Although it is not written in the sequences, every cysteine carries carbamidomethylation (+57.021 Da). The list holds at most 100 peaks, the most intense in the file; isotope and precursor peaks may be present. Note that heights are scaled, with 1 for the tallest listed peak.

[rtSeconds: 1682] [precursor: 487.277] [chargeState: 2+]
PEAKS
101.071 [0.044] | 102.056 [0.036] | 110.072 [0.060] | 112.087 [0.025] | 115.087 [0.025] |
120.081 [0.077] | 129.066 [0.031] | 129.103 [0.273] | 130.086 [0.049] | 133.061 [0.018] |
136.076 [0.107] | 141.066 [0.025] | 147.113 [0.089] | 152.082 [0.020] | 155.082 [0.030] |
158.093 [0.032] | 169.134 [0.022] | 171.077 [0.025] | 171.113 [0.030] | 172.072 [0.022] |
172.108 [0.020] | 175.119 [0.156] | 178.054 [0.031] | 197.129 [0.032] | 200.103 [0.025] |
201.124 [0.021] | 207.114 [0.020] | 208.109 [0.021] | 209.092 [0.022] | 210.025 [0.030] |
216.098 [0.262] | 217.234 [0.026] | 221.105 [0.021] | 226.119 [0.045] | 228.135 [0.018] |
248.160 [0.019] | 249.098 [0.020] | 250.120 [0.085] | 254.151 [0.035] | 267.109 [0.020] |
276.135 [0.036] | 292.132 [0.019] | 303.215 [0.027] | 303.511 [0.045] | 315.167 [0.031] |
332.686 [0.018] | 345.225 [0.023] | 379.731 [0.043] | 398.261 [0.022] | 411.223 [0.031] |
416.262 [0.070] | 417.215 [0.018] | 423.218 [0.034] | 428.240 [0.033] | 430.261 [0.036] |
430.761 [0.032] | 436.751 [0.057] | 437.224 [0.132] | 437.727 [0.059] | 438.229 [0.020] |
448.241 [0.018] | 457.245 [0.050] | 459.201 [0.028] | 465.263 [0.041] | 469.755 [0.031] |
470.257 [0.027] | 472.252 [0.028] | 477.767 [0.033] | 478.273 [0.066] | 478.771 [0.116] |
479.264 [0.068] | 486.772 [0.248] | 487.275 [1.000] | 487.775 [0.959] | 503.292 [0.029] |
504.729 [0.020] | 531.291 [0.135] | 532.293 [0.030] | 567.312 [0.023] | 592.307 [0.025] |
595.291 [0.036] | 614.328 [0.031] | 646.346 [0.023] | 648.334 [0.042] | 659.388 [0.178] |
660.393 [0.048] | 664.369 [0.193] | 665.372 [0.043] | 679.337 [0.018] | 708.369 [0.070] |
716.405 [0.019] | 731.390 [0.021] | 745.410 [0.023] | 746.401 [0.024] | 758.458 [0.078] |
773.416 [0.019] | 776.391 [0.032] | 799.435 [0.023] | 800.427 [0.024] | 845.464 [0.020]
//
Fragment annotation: 175.119: y1 +R, 345.225: y3 +LG, 416.262: y4 +A, 531.291: y5 +D, 659.388: y6 +K, 758.458: y7 +V, 379.731: y7++, 436.751: y8++ +N, 216.098: b2 +TN, 315.167: b3 +V, 799.435: b8, 158.093: y1-NH3, 428.240: y8-NH3++, 478.273: precursor-H2O++, 487.275: precursor++, 457.245: internal-NVKD, 112.087: immonium R-NH3, 487.775: precursor++ isotope, 532.293: y5 isotope, 660.393: y6 isotope
Call: TNVKDALGR
Confidence in the match: 99%
Elemental formula: C40H72N14O14
Monoisotopic mass: 972.5352 Da
Share of listed intensity explained: 49%
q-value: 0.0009
Residues the ladder does not order: L7-G8

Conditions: The sample originates from Cohnella sp. The sample: strain: 56 VKM B-36720; genome: JAZDQE000000000; material: culture supernatant (secretome); extract: in-gel tryptic digest. Protease for the digest: trypsin. For these measurements the instrument was Q Exactive HF and fragmentation was done by HCD.